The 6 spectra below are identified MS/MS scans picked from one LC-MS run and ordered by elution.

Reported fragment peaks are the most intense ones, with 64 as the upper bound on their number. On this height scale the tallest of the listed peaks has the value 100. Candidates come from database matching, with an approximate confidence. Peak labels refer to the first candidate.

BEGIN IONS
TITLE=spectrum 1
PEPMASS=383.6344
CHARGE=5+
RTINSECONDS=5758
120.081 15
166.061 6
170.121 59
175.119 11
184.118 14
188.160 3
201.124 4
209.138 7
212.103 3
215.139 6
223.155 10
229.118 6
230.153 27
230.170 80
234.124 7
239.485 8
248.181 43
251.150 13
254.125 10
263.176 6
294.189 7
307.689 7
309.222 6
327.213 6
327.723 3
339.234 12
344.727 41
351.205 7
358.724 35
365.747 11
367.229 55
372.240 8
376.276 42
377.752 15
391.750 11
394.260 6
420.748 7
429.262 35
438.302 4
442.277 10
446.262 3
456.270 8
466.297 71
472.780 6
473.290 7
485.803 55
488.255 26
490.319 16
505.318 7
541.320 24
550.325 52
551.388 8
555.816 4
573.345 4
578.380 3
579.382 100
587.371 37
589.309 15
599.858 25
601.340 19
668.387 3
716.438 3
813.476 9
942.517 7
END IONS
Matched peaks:
ion	m/z
b1(2+)	184.118
int. VQ[Deamidated]-CO	201.124
int. PN	212.103
int. LH-CO	223.155
int. VQ[Deamidated]	229.118
whole tag	230.170
b4(3+)	239.485
int. LH	251.150
y3(2+)	294.189
a1	339.234
b4(2+)	358.724
b1	367.229
y4(2+)	372.240
y1	376.276
y5-NH3(2+)	420.748
y5(2+)	429.262
a2	438.302
b2	466.297
b6(2+)	472.780
y2-NH3	473.290
y6(2+)	485.803
y2	490.319
y7(2+)	550.325
a3	551.388
b3	579.382
y3	587.371
y8(2+)	599.858
y9(2+)	668.387
b4	716.438
Proposed peptide: [TMT6plex]-HVLHVQ[Deamidated]LNRPNK[TMT6plex], 0.98
Monoisotopic mass: 1913.1365 Da | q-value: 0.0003 | Residues whose order the peaks leave open: none

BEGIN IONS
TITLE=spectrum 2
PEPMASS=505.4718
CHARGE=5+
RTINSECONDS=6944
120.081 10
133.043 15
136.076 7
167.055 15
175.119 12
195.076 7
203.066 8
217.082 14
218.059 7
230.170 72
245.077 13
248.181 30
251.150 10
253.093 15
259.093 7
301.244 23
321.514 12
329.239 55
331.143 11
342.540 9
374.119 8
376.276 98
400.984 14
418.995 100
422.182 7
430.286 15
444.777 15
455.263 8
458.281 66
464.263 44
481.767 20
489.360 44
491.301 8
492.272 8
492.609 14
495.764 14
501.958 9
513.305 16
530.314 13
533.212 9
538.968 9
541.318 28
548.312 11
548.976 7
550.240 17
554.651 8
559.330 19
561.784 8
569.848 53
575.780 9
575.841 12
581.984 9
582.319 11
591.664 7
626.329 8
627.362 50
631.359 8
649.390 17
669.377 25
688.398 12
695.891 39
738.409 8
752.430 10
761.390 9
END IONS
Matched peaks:
ion	m/z
int. SD	203.066
int. DE-CO	217.082
whole tag	230.170
int. DE	245.077
int. IH	251.150
int. HD	253.093
int. EE	259.093
a1	301.244
b1	329.239
y6(3+)	342.540
int. DEE	374.119
y1	376.276
a2	430.286
y5(2+)	444.777
b2	458.281
y9(3+)	464.263
y2	491.301
y10(3+)	501.958
y6(2+)	513.305
b3-H2O	541.318
b3	559.330
y7(2+)	569.848
y13(3+)	626.329
y8(2+)	627.362
y9(2+)	695.891
y10(2+)	752.430
b5	761.390
Proposed peptide: [TMT6plex]-VETSDEEIHDLHQRIDK[TMT6plex] as its M+1 isotope, 0.99
Monoisotopic mass: 2521.3178 Da | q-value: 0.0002 | Residues whose order the peaks leave open: Q13-I15

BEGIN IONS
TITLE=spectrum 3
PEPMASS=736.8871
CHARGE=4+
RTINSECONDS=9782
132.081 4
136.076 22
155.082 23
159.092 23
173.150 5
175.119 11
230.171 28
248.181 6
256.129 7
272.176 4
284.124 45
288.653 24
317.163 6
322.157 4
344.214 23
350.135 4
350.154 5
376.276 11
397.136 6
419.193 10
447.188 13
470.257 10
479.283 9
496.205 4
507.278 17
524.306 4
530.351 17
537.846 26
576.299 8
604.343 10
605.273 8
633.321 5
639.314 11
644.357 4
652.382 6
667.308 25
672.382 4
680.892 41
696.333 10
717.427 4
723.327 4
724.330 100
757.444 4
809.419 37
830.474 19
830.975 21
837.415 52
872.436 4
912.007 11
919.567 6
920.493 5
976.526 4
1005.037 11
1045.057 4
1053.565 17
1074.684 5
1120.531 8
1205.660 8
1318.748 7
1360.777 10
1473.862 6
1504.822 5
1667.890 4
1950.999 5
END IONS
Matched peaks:
ion	m/z
Imm-Y	136.076
int. PG	155.082
Imm-W	159.092
y1	175.119
whole tag	230.171
int. PGE	284.124
b1	344.214
int. GEY	350.135
int. PGEY	447.188
a2	479.283
b2	507.278
y7(2+)	537.846
y5	604.343
a3	639.314
int. GNDK[TMT6plex]	644.357
y9(2+)	652.382
b3	667.308
y10-NH3(2+)	672.382
y10(2+)	680.892
a4	696.333
y6	717.427
b4	724.330
a5	809.419
y12(2+)	830.474
y12(2+) 13C	830.975
b5	837.415
y13(2+)	912.007
y14(2+)	976.526
y15(2+)	1005.037
y16-NH3(2+)	1045.057
y16(2+)	1053.565
y7	1074.684
b8	1120.531
y10	1360.777
y11	1473.862
Proposed peptide: [TMT6plex]-NYC[Carbamidomethyl]GLPGEYWLGNDK[TMT6plex]ISQLTR as its M+2 isotope, 0.99
Monoisotopic mass: 2941.5162 Da | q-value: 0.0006 | Residues whose order the peaks leave open: N13-D14, S17-T20

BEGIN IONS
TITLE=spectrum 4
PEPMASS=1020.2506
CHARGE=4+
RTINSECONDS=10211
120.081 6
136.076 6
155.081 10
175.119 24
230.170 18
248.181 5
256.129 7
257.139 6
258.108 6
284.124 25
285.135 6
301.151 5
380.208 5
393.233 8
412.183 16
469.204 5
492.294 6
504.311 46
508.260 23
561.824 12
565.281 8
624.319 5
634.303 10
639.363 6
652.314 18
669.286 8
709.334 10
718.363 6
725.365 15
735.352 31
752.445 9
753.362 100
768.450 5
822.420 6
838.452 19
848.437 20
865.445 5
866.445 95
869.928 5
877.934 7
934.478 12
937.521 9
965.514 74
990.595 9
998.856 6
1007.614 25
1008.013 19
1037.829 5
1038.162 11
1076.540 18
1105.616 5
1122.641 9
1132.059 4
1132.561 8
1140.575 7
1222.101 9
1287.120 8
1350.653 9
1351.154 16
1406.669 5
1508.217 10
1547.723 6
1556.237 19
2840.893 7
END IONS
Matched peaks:
ion	m/z
Imm-F	120.081
Imm-Y	136.076
int. PG	155.081
y1	175.119
whole tag	230.170
int. HF-CO	257.139
int. EQ	258.108
int. PGE	284.124
int. HF	285.135
b1	393.233
int. PGEQ	412.183
int. PGEQG	469.204
y4	492.294
y8(2+)	504.311
b2	508.260
y9(2+)	561.824
b3	565.281
a4	624.319
b4-H2O	634.303
y5	639.363
b4	652.314
a5	725.365
b5-H2O	735.352
y6	752.445
b5	753.362
a6	838.452
b6-H2O	848.437
b6	866.445
y14(2+)	877.934
y15(2+)	934.478
a7	937.521
b7	965.514
y8-NH3	990.595
y8	1007.614
y16(2+)	1008.013
y26(3+)	1037.829
y26(3+) 13C	1038.162
y17(2+)	1076.540
y9-NH3	1105.616
y9	1122.641
y18-NH3(2+)	1132.059
y18-NH3(2+) 13C	1132.561
y18(2+)	1140.575
y19(2+)	1222.101
y22(2+)	1350.653
y22(2+) 13C	1351.154
y26-NH3(2+)	1547.723
y26(2+)	1556.237
Proposed peptide: [TMT6plex]-YDGSTIVPGEQGAEYQHFIQQC[Carbamidomethyl]TDDVRLFAFVR as its M+2 isotope, 0.98
Monoisotopic mass: 4074.9737 Da | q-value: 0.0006 | Residues whose order the peaks leave open: P8-Q11, G12-E14, Q20-D24, V26-R27, A30-V32

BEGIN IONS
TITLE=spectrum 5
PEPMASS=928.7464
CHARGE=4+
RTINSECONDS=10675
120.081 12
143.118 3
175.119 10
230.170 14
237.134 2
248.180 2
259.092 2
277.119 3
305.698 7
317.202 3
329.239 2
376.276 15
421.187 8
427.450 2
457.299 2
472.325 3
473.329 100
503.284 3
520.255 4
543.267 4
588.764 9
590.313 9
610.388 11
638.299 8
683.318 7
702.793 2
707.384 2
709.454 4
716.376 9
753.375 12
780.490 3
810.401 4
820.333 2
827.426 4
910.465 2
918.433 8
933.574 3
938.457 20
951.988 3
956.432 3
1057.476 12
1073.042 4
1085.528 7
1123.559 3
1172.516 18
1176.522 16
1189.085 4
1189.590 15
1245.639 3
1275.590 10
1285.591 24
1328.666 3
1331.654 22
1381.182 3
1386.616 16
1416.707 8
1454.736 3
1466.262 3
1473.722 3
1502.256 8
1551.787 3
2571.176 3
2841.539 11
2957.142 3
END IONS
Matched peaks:
ion	m/z
whole tag	230.170
int. VH	237.134
int. EE	259.092
y3(2+)	305.698
b1	329.239
y1	376.276
b2	457.299
y2	473.329
y3	610.388
y4	709.454
b5	716.376
y5	780.490
b7	918.433
y7-NH3	933.574
b16(2+)	951.988
b18(2+)	1073.042
b19(2+)	1123.559
b9	1176.522
b20(2+)	1189.085
b20(2+) 13C	1189.590
b21(2+)	1245.639
b10	1275.590
b23(2+)	1331.654
b24(2+)	1381.182
b25(2+)	1416.707
b26(2+)	1466.262
b12	1473.722
Proposed peptide: [TMT6plex]-VQGSDSDEEVVVATTRIETMLGDVAVAVHPK[TMT6plex] as its M+1 isotope, 0.99
Monoisotopic mass: 3709.9602 Da | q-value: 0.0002 | Residues whose order the peaks leave open: G3-D5, S6-D7, A13-R16, I17-E18, G22-D23

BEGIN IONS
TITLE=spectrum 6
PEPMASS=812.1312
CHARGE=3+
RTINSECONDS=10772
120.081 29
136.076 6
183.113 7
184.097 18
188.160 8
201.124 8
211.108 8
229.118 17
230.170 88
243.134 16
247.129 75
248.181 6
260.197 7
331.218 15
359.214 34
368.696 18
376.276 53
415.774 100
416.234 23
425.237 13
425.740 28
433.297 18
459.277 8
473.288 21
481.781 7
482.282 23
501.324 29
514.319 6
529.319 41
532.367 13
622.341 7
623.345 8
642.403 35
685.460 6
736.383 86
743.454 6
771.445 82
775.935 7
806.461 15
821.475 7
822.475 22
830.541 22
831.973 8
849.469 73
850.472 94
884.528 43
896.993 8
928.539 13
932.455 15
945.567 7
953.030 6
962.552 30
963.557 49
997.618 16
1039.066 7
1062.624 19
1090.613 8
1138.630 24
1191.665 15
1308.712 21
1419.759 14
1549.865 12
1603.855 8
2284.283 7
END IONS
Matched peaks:
ion	m/z
Imm-F	120.081
whole tag	230.170
int. LE	243.134
a1	331.218
b1	359.214
y1	376.276
y5(2+)	415.774
b2	416.234
y6(2+)	473.288
a3	501.324
b3	529.319
b4	642.403
y4-NH3	685.460
a5	743.454
b5	771.445
y5	830.541
y12(2+)	831.973
b6	884.528
y6-NH3	928.539
y6	945.567
y14(2+)	953.030
b7	997.618
y9	1308.712
y11	1549.865
b12	1603.855
Proposed peptide: [TMT6plex]-EGILELLQSFEDQGLRK[TMT6plex] as its M+1 isotope, 0.99
Monoisotopic mass: 2432.3681 Da | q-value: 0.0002 | Residues whose order the peaks leave open: S9-E11, Q13-R16

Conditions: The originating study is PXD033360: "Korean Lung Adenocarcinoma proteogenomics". The sample under study is from Homo sapiens. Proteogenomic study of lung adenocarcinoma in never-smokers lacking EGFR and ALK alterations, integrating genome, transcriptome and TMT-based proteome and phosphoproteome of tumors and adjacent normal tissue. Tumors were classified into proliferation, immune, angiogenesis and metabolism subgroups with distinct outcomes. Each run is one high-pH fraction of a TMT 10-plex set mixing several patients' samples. Cryo-pulverized tissue lysed in 8 M urea, reduced, alkylated, LysC/trypsin digested, TMT 10-plex labelled, high-pH reversed-phase fractionated (24 fractions), nanoLC C18 50 cm, 180 min gradient, Q Exactive DDA HCD. The sample: material: lung tissue; clinical group: never-smoker lung adenocarcinoma without EGFR or ALK alteration; extract: tryptic peptides, high-pH reversed-phase fraction, global proteome; fraction: 13. Proteins were proteolysed with trypsin. How were the spectra acquired? On Q Exactive, using HCD.